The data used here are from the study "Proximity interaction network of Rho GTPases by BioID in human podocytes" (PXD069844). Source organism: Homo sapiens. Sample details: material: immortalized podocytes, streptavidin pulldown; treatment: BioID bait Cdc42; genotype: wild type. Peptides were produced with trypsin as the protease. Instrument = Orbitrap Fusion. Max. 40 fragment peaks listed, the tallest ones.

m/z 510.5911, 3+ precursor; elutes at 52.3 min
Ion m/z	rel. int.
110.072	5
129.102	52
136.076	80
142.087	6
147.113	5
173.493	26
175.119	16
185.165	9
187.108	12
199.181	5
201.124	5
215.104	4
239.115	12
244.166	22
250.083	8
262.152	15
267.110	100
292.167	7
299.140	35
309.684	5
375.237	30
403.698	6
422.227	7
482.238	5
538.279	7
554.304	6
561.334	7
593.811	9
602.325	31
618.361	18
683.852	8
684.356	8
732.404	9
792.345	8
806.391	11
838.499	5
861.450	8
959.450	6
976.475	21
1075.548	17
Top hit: YYKVDENGK(cm)ISR - more likely than not, 75%
Neutral mass: 1528.751 Da
What each peak is:
136.076	immonium Y
175.119	y1
187.108	int(VD-CO)
201.124	int(IS)
215.104	int(VD)
262.152	y2
292.167	int(YK)
299.140	a2
309.684	y5++
375.237	y3
422.227	y7-H2O++
538.279	y9++
554.304	b4
561.334	y4
593.811	y10-NH3++
602.325	y10++
618.361	y5
683.852	y11++
684.356	y11++ M+1
732.404	y6
861.450	y7
959.450	y8-NH3
976.475	y8
1075.548	y9